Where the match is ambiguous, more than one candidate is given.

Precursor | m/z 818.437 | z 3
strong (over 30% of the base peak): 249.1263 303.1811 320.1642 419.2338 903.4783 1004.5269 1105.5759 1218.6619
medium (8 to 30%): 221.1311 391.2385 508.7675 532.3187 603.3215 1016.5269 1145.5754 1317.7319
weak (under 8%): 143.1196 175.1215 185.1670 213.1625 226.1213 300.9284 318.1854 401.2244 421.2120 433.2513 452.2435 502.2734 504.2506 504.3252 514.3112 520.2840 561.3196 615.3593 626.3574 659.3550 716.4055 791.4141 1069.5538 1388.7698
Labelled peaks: y1 at 175.12 | y4 at 561.32 | y6 at 791.41 | y8 at 1016.53 | y8 2+ at 508.77 | y9 at 1145.58 | b2 at 213.16 | b7 at 626.36 | a2 at 185.17
What it could be:
  VLDGAVAVLDGAAGVEPQTETVWR, 0.90
PTMs: none
Elemental formula: C108H173N29O36
Calculated monoisotopic mass: 2452.2598 Da
Bond coverage: 7 of 23
Order taken from the database: V1-L2, D3-A7, V8-V15, P17-Q18, T19-E20, T21-W23
Likely also present: TFAVITTPFGALDQR (2+, m/z 818.95): b2 at 249.13 | y2 at 303.18 | b3 at 320.16 | b4 at 419.23 | b5 at 532.32 | y6 at 659.36 | y8 at 903.48 | y9 at 1004.53 | y10 at 1105.58 | y11 at 1218.66 | y12 at 1317.73 | y13 at 1388.77

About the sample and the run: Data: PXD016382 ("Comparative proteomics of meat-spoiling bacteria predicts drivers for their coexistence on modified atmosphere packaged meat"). The proteins were cleaved with trypsin. Acquired on Q Exactive HF-X with HCD.